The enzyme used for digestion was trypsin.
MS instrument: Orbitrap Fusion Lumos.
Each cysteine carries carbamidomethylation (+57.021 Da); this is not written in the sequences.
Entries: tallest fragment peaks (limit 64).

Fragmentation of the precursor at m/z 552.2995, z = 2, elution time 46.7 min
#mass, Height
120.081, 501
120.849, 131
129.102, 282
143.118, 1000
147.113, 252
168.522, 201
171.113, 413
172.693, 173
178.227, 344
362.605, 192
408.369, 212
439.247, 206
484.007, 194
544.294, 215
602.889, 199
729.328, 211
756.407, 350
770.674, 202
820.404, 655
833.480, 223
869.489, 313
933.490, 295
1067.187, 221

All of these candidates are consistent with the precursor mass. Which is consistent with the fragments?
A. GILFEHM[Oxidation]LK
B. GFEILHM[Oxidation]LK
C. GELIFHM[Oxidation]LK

A (GILFEHM[Oxidation]LK).

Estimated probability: 99%
Peak labels: 120.08 [imm. F] | 129.10 [y1-H2O] | 143.12 [a2] | 147.11 [y1] | 171.11 [b2] | 544.29 [y4] | 756.41 [y6-CH4SO] | 820.40 [y6] | 869.49 [y7-CH4SO] | 933.49 [y7]